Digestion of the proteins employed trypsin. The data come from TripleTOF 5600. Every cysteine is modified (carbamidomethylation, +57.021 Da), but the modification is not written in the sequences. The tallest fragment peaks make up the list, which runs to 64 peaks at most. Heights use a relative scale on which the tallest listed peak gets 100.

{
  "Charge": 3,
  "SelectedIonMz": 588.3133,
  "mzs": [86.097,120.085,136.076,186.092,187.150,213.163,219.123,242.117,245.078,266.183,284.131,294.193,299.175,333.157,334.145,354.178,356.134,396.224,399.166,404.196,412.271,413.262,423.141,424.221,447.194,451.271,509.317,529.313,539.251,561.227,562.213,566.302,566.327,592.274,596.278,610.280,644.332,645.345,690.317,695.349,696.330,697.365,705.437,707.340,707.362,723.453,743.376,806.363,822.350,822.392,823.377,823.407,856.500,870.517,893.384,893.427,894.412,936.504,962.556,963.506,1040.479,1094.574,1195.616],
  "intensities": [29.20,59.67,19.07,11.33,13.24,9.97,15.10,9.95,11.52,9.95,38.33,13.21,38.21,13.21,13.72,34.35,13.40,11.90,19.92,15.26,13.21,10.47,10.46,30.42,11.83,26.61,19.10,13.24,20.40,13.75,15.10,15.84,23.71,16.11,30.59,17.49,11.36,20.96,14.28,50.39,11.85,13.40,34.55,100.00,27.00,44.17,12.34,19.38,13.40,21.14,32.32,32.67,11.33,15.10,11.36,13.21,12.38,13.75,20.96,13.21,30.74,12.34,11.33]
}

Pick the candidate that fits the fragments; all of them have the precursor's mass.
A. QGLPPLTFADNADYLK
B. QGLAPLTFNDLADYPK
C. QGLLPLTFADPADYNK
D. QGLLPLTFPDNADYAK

C fits best. Count of matched b and y ions: 2 for A, 3 for B, 12 for C and 6 for D.

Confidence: confident, 99%
Fragment assignments: 86.097 -> Imm-L/I | 120.085 -> Imm-F | 136.076 -> Imm-Y | 186.092 -> b2 | 299.175 -> b3 | 334.145 -> int. FAD | 354.178 -> y6++ | 424.221 -> y3 | 447.194 -> int. PADY | 509.317 -> b5 | 539.251 -> y4 | 592.274 -> y5-H2O | 610.280 -> y5 | 690.317 -> y6-NH3 | 705.437 -> b7-H2O | 707.340 -> y6 | 723.453 -> b7 | 822.350 -> y7 | 870.517 -> b8 | 893.384 -> y8 | 1040.479 -> y9